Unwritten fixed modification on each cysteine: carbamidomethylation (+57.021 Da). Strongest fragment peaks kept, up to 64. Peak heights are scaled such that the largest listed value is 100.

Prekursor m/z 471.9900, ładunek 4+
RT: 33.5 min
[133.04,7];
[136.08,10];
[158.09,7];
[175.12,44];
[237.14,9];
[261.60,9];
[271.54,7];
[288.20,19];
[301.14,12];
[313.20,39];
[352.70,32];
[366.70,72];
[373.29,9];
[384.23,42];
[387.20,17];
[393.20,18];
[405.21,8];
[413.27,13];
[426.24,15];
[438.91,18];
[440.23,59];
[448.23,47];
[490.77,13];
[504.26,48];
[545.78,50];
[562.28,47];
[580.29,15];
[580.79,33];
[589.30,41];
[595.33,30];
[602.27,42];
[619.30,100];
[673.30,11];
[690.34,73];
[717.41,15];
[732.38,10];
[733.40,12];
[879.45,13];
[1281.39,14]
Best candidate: RGVAPNHFQTSAGNCLR
Confidence: 0.90
Modified residues: only the fixed ones
Formula: C78H125N29O24S
Theoretical neutral mass: 1883.9173 Da
Precursor error: +7.2 ppm
Matched intensity: 73%
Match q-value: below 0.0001
Protein: Small ribosomal subunit protein eS19 (rps-19, O18650)
Stretches of unproven order: R1-V3, P5-N6, T10-S11
Fragment ions: 175.12: y1, 288.20: y2, 448.23: y3, 562.28: y4, 619.30: y5, 690.34: y6, 313.20: b3, 384.23: b4, 595.33: b6, 732.38: b7, 366.70: b7++, 879.45: b8, 440.23: b8++, 504.26: b9++, 158.09: y1-NH3, 602.27: y5-NH3, 545.78: b10-H2O++, 589.30: b11-H2O++, 133.04: immonium C(cam)

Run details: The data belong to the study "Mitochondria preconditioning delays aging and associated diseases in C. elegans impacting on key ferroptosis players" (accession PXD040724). Origin (species): Caenorhabditis elegans. Cleavage enzyme: trypsin. Tandem mass spectra were obtained on Q Exactive.